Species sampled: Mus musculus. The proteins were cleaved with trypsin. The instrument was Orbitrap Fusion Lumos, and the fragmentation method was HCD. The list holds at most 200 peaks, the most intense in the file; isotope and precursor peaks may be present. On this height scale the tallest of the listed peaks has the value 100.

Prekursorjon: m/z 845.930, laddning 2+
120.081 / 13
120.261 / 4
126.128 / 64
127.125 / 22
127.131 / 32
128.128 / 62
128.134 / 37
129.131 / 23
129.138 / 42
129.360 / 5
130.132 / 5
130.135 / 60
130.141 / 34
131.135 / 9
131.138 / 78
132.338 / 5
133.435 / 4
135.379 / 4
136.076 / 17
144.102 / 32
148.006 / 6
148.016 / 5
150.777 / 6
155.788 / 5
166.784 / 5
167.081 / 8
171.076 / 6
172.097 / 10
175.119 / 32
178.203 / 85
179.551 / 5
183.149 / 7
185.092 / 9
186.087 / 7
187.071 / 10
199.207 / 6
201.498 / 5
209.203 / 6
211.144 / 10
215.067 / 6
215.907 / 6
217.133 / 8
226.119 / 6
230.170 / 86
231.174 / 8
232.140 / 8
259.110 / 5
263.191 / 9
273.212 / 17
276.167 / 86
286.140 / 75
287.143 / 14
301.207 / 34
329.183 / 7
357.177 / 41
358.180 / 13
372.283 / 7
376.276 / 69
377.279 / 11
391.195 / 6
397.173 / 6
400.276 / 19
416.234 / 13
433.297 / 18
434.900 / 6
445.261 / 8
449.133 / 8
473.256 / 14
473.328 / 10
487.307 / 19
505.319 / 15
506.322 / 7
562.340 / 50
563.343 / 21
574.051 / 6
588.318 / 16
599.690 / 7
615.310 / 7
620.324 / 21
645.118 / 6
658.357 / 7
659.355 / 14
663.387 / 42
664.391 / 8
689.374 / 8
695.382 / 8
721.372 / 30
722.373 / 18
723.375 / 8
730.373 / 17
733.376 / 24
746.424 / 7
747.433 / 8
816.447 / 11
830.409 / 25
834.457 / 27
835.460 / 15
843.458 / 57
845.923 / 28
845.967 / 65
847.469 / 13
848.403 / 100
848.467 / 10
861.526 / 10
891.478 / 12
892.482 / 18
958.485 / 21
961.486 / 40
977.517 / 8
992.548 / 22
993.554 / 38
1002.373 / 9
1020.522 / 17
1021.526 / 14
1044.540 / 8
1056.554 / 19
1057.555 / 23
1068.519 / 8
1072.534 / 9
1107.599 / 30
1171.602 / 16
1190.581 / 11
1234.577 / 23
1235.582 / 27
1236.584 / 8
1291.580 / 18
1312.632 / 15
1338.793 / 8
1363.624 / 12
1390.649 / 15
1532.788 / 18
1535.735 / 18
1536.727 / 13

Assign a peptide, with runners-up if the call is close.
(tmt)-AVSMDDIPIEDTR (prob. 0.99)

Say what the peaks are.
126.128 -> tag reporter, 127.125 -> tag reporter, 127.131 -> tag reporter, 128.128 -> tag reporter, 128.134 -> tag reporter, 129.131 -> tag reporter, 129.138 -> tag reporter, 130.132 -> tag reporter, 130.135 -> tag reporter, 130.141 -> tag reporter, 131.135 -> tag reporter, 131.138 -> tag reporter, 175.119 -> y1, 230.170 -> cleaved tag, 231.174 -> cleaved tag M+1, 273.212 -> a1, 276.167 -> y2, 301.207 -> b1, 357.177 -> y6-NH3²⁺, 372.283 -> a2, 391.195 -> y3, 400.276 -> b2, 449.133 -> int(SMDD), 487.307 -> b3, 615.310 -> y5-H2O, 730.373 -> y6, 733.376 -> b5, 843.458 -> y7, 848.403 -> b6, 958.485 -> y8, 961.486 -> b7, 1291.580 -> y11, 1390.649 -> y12